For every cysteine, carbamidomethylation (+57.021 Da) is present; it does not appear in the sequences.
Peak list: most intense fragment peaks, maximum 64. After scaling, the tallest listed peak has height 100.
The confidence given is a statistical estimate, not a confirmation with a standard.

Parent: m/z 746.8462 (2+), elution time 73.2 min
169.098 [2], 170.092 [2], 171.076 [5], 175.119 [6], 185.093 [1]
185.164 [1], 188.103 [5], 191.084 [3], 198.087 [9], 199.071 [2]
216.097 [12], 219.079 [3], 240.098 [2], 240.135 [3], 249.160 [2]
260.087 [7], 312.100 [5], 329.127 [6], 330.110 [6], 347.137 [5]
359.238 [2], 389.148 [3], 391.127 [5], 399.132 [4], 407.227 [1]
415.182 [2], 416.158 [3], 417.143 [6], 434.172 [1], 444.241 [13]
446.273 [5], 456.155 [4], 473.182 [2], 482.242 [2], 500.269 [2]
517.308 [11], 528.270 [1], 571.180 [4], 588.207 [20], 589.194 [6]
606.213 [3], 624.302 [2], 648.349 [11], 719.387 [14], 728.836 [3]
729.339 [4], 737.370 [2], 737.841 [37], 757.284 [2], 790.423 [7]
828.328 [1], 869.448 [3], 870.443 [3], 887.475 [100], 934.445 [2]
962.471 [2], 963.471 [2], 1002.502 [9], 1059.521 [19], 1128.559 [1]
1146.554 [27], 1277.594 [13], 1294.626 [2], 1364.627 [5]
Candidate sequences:
- QSMSGDPAAMASALR: 99%
Formula: C59H101N19O22S2 | Calculated mass: 1491.6810 Da | Mass error: -2.1 ppm | Share of listed intensity explained: 86% | Bonds covered: 13 of 14 | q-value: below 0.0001 | Protein's organism: Cricetulus griseus
Matched peaks: 175.12 [y1], 359.24 [y3], 446.27 [y4], 517.31 [y5], 648.35 [y6], 719.39 [y7], 790.42 [y8], 887.48 [y9], 444.24 [y9++], 1002.50 [y10], 1059.52 [y11], 1146.55 [y12], 1277.59 [y13], 1364.63 [y14], 216.10 [b2], 347.14 [b3], 434.17 [b4], 606.21 [b6], 870.44 [y9-NH3], 198.09 [b2-H2O], 199.07 [b2-NH3], 329.13 [b3-H2O], 330.11 [b3-NH3], 416.16 [b4-H2O], 417.14 [b4-NH3], 473.18 [b5-H2O], 588.21 [b6-H2O], 589.19 [b6-NH3], 757.28 [b8-NH3], 188.10 [a2], 737.84 [precursor-H2O++], 169.10 [int PA], 191.08 [int SM-CO], 219.08 [int SM], 240.14 [int PAA], 260.09 [int SGD], 391.13 [int MSGD]

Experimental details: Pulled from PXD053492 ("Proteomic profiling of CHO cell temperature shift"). The sample was sourced from Cricetulus griseus. Protease: trypsin. Spectra were recorded on Orbitrap Eclipse using HCD fragmentation.